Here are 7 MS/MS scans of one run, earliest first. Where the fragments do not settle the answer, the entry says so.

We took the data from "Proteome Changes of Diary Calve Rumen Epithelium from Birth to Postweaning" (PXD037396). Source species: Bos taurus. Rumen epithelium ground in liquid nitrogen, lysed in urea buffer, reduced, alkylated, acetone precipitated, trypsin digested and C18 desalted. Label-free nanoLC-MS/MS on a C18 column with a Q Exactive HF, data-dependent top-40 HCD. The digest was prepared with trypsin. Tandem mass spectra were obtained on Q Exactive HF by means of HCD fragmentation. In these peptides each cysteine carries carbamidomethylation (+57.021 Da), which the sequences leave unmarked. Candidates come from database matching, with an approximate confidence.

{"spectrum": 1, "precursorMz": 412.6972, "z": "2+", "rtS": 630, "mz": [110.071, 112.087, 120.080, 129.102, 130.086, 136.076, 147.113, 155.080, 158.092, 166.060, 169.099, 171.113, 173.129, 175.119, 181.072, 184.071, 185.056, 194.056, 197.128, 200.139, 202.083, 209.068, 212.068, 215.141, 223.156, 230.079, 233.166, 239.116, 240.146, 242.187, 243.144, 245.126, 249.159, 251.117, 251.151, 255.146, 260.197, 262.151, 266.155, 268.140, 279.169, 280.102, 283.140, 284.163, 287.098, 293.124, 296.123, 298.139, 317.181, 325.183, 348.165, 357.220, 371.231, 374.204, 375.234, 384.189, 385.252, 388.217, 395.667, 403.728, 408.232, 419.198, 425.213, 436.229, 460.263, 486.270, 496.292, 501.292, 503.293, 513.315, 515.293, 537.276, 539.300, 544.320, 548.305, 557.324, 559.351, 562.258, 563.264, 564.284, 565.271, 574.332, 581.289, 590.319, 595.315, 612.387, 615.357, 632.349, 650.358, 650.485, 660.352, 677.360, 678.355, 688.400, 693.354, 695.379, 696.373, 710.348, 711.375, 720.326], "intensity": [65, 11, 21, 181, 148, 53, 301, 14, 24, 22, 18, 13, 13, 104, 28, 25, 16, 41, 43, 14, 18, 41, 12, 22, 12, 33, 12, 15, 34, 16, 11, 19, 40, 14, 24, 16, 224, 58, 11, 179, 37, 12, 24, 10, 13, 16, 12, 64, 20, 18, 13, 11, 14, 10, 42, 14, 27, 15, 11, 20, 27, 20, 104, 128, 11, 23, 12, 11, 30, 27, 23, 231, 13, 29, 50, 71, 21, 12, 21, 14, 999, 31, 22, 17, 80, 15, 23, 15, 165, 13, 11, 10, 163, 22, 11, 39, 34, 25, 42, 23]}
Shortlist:
  NDGIYSR (confidence 90%)
Modified residues: none
Molecular formula: C34H53N11O13
Bond coverage: 6 of 6
Observed mass: 823.380 Da
Order not shown by the fragments: none
Identified fragments: 112.087: imm. R-NH3, 136.076: imm. Y, 158.092: y1-NH3, 175.119: y1, 202.083: a2, 212.068: b2-H2O, 230.079: b2, 245.126: y2-NH3, 262.151: y2, 287.098: b3, 425.213: y3, 595.315: y5, 710.348: y6
Likely also present: KATSLGSSQLSR [z=3] - 200.139: b2, 375.234: y3, 388.217: b4, 503.293: y4, 677.360: y6

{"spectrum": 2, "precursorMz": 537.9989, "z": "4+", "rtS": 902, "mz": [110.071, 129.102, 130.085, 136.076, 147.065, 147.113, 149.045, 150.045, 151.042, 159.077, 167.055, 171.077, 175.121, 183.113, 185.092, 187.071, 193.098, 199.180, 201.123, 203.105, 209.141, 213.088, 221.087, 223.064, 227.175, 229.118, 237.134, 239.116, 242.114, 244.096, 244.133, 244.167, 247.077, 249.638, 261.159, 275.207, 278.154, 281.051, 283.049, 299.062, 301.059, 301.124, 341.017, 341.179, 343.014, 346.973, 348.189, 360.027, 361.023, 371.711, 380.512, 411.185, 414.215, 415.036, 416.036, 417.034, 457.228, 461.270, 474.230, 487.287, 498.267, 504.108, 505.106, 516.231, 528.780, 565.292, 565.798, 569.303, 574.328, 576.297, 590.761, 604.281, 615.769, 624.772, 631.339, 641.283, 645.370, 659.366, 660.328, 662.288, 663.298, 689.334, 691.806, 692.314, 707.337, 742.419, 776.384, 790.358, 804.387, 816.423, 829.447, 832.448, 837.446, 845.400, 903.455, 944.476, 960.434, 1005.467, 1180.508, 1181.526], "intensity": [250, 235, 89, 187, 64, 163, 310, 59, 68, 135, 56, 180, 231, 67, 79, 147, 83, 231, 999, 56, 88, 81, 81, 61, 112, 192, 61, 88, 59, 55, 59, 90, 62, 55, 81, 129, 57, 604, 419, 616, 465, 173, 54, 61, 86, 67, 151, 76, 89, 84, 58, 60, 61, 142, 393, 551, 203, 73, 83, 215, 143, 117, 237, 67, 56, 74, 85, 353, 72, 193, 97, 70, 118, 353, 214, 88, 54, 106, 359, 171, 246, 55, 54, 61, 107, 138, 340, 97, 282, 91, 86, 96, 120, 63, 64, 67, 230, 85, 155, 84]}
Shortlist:
  HTHIDKPDCSGPPMDISNK (confidence 90%)
Modified residues: only the fixed ones
Molecular formula: C89H141N27O31S2
Bond coverage: 12 of 18
Protein match: Transmembrane 9 superfamily member (TM9SF2, A0AAA9SD81)
Observed mass: 2147.966 Da
Order not shown by the fragments: H1-T2, H3-D5, K6-P7, C9-G11
Identified fragments: 110.071: imm. H, 129.102: y1-H2O, 130.085: y1-NH3, 147.113: y1, 239.116: b2, 244.133: y2-NH3, 261.159: y2, 348.189: y3, 461.270: y4, 576.297: y5, 604.281: b5, 615.769: b11-H2O^2, 624.772: b11^2, 689.334: y6-H2O, 707.337: y6, 804.387: y7, 829.447: b7, 944.476: b8

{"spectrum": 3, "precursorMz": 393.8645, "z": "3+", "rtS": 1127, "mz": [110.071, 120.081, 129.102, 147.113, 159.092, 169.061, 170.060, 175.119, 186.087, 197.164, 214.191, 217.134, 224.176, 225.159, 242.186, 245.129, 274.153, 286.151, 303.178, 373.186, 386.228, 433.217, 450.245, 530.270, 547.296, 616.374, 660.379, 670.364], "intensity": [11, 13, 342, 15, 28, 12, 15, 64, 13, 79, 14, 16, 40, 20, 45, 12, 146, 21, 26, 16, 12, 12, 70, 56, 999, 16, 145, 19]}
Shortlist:
  GQWQEEFKK (confidence 90%)
Modified residues: none
Molecular formula: C54H78N14O16
Bond coverage: 2 of 8
Observed mass: 1178.572 Da
Order not shown by the fragments: G1-Q2, W3-K8
Identified fragments: 120.081: imm. F, 129.102: y1-H2O, 147.113: y1, 159.092: imm. W, 169.061: b2-NH3, 186.087: b2

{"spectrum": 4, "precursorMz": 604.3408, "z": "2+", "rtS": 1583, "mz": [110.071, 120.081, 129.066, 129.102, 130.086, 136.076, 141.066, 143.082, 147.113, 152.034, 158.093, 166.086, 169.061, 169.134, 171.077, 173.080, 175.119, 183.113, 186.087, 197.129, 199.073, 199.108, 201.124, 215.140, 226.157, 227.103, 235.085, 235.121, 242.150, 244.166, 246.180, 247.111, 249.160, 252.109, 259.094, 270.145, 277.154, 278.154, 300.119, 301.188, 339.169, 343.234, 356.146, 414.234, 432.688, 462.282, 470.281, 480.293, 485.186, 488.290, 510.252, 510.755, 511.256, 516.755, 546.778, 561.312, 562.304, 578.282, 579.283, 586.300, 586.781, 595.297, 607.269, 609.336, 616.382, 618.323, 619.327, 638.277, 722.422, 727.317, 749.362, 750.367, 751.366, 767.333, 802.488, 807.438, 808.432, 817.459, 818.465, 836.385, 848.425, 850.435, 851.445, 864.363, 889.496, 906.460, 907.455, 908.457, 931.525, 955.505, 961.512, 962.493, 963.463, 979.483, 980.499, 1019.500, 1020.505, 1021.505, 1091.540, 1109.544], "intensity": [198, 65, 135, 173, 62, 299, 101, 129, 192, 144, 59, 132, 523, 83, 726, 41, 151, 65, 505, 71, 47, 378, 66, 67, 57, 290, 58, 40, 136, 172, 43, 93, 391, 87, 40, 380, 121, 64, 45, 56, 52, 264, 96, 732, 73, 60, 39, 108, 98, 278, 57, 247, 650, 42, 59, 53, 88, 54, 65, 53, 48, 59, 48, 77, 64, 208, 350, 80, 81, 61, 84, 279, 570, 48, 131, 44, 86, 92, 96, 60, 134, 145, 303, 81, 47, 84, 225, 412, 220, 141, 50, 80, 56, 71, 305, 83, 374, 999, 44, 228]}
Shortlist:
  YLESVKPLMK (confidence 90%)
Modified residues: none
Molecular formula: C56H94N12O15S
Bond coverage: 6 of 9
Protein match: Carnitine O-palmitoyltransferase 1, muscle isoform (CPT1A, A0A3Q1M507)
Observed mass: 1206.667 Da
Order not shown by the fragments: Y1-L2, S4-V5, P7-L8
Identified fragments: 129.102: y1-H2O, 130.086: y1-NH3, 136.076: imm. Y, 147.113: y1, 249.160: a2, 277.154: b2, 278.154: y2, 470.281: y4-H2O, 488.290: y4, 616.382: y5, 802.488: y7, 931.525: y8

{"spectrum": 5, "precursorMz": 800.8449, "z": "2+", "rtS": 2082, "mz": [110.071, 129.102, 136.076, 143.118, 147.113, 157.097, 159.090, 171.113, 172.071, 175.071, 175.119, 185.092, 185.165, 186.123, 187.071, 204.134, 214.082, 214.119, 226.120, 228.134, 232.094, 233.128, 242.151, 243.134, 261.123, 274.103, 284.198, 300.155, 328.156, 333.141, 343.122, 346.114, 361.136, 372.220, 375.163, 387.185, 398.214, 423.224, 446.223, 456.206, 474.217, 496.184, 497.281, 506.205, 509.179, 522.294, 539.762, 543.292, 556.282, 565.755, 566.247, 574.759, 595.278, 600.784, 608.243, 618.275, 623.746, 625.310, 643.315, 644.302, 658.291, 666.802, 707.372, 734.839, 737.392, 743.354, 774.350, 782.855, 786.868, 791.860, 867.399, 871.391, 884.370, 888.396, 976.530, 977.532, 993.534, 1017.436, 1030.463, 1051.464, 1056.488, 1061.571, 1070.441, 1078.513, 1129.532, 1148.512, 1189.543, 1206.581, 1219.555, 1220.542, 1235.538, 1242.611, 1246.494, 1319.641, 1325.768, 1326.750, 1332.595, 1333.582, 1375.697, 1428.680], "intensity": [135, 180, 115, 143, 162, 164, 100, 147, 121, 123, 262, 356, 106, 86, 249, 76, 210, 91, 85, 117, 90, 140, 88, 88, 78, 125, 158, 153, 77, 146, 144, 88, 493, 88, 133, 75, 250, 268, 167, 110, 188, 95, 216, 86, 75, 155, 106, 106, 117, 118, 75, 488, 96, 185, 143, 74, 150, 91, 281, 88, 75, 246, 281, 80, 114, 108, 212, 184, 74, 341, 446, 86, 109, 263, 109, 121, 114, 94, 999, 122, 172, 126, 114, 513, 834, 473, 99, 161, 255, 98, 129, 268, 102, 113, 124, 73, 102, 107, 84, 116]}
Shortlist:
  DSVSAAWNTYDTDR (confidence 60%)
Observed mass: 1599.675 Da
Identified fragments: 136.076: imm. Y, 159.090: imm. W, 175.071: a2, 175.119: y1, 884.370: y7, 1070.441: y8
Likely also present: VALVYGQMNEPPGAR [z=2] - 171.113: b2, 284.198: b3, 497.281: y5, 1056.488: y10, 1219.555: y11

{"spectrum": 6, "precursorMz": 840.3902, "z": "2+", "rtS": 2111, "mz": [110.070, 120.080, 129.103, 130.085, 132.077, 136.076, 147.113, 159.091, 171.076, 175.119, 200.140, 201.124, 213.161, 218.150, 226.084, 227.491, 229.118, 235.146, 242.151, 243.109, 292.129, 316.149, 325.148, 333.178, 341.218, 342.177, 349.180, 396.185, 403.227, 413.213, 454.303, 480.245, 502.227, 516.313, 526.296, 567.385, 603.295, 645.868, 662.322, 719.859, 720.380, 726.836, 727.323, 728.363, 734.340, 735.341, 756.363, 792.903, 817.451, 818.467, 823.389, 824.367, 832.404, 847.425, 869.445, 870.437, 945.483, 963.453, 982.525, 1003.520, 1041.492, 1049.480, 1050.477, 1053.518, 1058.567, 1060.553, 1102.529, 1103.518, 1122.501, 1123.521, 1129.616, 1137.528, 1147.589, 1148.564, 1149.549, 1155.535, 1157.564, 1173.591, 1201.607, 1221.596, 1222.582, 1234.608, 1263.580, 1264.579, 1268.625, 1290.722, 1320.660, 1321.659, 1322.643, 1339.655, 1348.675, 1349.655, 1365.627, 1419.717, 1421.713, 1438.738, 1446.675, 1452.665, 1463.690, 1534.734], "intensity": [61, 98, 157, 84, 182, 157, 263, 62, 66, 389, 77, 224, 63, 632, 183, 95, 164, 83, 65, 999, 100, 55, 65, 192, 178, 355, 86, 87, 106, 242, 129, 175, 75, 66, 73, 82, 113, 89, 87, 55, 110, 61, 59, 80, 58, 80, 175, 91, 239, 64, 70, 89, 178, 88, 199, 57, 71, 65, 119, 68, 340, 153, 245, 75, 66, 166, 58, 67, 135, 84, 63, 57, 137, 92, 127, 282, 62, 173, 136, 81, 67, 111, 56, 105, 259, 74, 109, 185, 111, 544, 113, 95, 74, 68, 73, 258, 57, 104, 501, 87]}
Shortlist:
  VESTDVSDLMHQYR (confidence 90%)
Modified residues: none
Molecular formula: C70H110N20O26S
Bond coverage: 9 of 13
Observed mass: 1678.766 Da
Order not shown by the fragments: V1-E2, S7-D8, H11-Y13
Identified fragments: 110.070: imm. H, 136.076: imm. Y, 175.119: y1, 201.124: a2, 229.118: b2, 316.149: b3, 603.295: y4, 734.340: y5, 847.425: y6, 1049.480: y8, 1148.564: y9, 1263.580: y10

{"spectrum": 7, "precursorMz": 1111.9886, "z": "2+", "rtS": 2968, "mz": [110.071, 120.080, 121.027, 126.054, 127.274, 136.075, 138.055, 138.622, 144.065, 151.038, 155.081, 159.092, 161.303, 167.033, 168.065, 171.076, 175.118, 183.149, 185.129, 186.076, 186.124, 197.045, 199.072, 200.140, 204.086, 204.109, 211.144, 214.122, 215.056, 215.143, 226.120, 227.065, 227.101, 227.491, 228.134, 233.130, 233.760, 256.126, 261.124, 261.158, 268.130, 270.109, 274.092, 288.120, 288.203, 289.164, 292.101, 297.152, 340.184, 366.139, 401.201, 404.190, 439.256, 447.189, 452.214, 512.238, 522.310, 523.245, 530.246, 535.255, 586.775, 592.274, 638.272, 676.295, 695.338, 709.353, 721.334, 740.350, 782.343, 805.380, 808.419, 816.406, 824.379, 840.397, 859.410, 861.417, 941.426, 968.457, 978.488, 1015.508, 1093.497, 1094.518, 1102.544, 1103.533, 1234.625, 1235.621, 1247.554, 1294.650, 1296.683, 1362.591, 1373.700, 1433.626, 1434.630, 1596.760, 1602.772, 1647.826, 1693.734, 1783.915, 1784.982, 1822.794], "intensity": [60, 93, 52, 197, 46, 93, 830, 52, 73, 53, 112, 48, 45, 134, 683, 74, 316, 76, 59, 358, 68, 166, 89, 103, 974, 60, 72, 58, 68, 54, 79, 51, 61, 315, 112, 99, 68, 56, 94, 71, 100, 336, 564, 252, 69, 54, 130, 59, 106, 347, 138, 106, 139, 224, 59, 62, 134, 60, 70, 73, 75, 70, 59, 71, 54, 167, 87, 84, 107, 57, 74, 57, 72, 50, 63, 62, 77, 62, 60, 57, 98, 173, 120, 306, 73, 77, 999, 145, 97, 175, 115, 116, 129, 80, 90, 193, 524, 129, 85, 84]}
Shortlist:
  DTALEPYADPYYDYEIER (confidence 99%)
Modified residues: none
Molecular formula: C101H139N21O36
Bond coverage: 9 of 17
Protein match: Zinc finger CCCH-type containing 18 (ZC3H18, G3MX37)
Observed mass: 2221.963 Da
Order not shown by the fragments: D1-A3, P6-Y7, P10-Y12, Y14-E17
Identified fragments: 136.075: imm. Y, 175.118: y1, 199.072: b2-H2O, 270.109: b3-H2O, 288.120: b3, 340.184: internal-LEP, 401.201: b4, 447.189: internal-PYAD, 512.238: b5-H2O, 530.246: b5, 709.353: y5, 824.379: y6, 1247.554: y9, 1362.591: y10, 1433.626: y11, 1434.630: y11 M+1, 1693.734: y13, 1822.794: y14